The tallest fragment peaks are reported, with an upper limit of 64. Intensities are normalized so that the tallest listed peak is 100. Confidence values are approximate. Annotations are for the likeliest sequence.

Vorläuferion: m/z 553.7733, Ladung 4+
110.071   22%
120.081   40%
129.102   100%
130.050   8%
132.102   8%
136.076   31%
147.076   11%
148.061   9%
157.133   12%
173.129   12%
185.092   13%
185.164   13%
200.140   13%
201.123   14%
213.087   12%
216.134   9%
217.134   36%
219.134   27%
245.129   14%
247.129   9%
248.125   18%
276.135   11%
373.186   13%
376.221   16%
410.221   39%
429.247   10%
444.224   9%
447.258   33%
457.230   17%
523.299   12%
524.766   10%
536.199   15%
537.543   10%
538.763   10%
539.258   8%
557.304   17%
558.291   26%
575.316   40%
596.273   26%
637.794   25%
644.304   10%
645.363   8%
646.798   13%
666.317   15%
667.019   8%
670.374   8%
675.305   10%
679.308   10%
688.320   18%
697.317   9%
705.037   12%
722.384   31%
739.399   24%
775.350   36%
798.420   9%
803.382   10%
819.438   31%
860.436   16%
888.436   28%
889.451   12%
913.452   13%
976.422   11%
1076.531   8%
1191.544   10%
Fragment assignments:
mz,ion
147.076,y1+ +Q
248.125,y2+ +T
376.221,y3+ +K
447.258,y4+ +A
575.316,y5+ +Q
722.384,y6+ +F
819.438,y7+ +P
410.221,y7++
666.317,y17+++
216.134,b2+ +SK
523.299,b5+ +GIH
670.374,b6+ +F
798.420,b7+ +Q
913.452,b8+ +D
457.230,b8++
538.763,b9++ +Y
1191.544,b10+ +D
596.273,b10++
646.798,b11++ +T
697.317,b12++ +T
130.050,y1-NH3+
429.247,y4-H2O+
557.304,y5-H2O+
558.291,y5-NH3+
637.794,b11-H2O++
688.320,b12-H2O++
200.140,int(AK)
217.134,int(PF-CO)
245.129,int(PF)
276.135,int(FQ)
373.186,int(PFQ)
444.224,int(PFQA)
110.071,H immonium
120.081,F immonium
136.076,Y immonium
Proposed peptides:
#1 SKGIHFQDYDTTPFQAKTQ (confidence 99%)
Calculated monoisotopic mass: 2211.0596 Da | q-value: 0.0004 | Species: Homo sapiens | Measured neutral mass: 2211.064 Da | Order not fixed by the main ion series: S1-K2, G3-H5

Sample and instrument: Species listed for the study: Escherichia coli and Homo sapiens. Sample details: strain: A549; material: cells. Sample preparation did not include digestion with a protease. These are HCD spectra acquired on Orbitrap Exploris 480.